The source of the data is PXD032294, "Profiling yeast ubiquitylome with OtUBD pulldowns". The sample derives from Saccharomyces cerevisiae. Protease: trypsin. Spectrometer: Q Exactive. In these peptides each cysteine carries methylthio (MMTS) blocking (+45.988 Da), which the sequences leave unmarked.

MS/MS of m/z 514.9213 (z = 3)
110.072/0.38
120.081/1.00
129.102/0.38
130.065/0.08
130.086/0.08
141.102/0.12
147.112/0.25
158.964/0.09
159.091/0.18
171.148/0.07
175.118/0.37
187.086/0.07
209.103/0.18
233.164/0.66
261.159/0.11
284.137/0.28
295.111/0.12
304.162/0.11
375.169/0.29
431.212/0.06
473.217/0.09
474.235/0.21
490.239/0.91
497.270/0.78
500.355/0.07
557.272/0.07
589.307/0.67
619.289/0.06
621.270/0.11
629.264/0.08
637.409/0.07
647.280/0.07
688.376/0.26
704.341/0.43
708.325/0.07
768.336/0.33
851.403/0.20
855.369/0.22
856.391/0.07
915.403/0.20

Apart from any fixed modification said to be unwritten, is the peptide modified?
No, none.

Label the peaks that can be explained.
110.07: H immonium | 120.08: F immonium | 159.09: W immonium | 175.12: y1 | 209.10: b2 | 284.14: PW internal | 304.16: y2 | 473.22: y3-NH3 | 490.24: y3 | 589.31: y4 | 647.28: PWFSE internal | 688.38: y5 | 708.33: b6-H2O | 855.37: b7

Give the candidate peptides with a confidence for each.
* AHPWFSEVVWER: confident, 99%

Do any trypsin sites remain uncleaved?
None present.

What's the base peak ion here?
Assignment for m/z 120.081: F immonium, i.e. the immonium ion of phenylalanine.